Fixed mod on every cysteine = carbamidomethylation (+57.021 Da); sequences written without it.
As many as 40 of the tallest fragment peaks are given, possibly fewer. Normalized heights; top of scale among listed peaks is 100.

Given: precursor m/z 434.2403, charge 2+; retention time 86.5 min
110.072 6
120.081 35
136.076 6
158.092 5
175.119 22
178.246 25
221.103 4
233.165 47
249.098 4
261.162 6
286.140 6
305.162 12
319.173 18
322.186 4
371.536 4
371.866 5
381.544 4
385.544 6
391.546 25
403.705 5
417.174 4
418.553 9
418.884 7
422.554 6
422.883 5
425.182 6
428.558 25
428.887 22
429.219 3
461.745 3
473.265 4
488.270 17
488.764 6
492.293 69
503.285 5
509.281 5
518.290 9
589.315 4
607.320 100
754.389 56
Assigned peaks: y5 607.320, y4 492.293, y6 754.389, a2 233.165, imm F 120.081, y1 175.119, y2-NH3 305.162, b2 261.162, internal DGL 286.140, y1-NH3 158.092, y5-H2O 589.315, y2 322.186
Candidates:
1. LFDGLFR (confidence 0.99)
Mods: none
Molecular formula: C42H62N10O10
Theoretical neutral mass: 866.4650 Da
Precursor mass error: +1.2 ppm
Bonds covered: 5 of 6

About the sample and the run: The sample analysed here came from Moorella thermoacetica ATCC 39073. Protein digestion was performed with trypsin. Mass spectrometer Orbitrap Fusion Lumos, fragmentation HCD.